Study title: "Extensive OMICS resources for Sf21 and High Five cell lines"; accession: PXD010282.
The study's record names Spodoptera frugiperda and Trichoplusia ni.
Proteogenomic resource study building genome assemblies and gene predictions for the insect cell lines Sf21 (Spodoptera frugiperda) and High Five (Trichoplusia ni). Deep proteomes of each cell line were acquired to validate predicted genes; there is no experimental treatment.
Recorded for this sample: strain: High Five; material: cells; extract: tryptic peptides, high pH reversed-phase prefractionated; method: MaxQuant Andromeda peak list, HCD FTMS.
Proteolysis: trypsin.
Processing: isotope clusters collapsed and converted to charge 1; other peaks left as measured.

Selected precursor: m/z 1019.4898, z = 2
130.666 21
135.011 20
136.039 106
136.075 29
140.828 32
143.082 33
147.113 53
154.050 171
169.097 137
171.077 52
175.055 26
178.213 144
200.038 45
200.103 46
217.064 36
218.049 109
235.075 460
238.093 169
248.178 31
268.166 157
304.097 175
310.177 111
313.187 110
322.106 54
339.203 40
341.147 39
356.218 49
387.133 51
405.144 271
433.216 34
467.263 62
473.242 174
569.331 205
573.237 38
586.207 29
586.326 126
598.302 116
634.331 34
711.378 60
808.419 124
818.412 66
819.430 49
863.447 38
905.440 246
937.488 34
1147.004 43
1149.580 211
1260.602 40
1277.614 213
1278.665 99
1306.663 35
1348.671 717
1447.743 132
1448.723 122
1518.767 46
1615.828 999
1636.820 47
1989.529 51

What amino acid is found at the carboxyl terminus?
That is lysine (K).

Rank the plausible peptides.
SM[+15.9949]STPAVAQMLSTMLYYK
How sure: high

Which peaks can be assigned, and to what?
147.113 [y_1], 310.177 [y_2], 473.242 [y_3], 586.326 [y_4], 818.412 [y_6], 905.440 [y_7], 1149.580 [y_9], 1277.614 [y_10], 1348.671 [y_11], 1447.743 [y_12], 1518.767 [y_13], 1615.828 [y_14], 808.419 [y_14²⁺], 235.075 [b_2], 322.106 [b_3], 1260.602 [y_10-NH3], 171.077 [b_2-CH4SO], 217.064 [b_2-H2O], 304.097 [b_3-H2O], 405.144 [b_4-H2O], 573.237 [b_6-H2O], 169.097 [PA internal], 200.103 [AQ internal], 268.166 [PAV internal], 339.203 [PAVA internal], 433.216 [MLST internal], 467.263 [PAVAQ internal], 598.302 [PAVAQM internal], 136.075 [imm(Y)]

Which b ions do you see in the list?
b2 and b3.

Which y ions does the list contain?
y1, y2, y3, y4, y6, y7, y9, y10, y11, y12, y13 and y14.

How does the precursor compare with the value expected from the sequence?
Referenced to the computed m/z of 1019.4883, the error is +1.4 ppm.

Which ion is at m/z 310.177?
m/z 310.177, ion y_2, the last 2 residues (YK), charge 1+.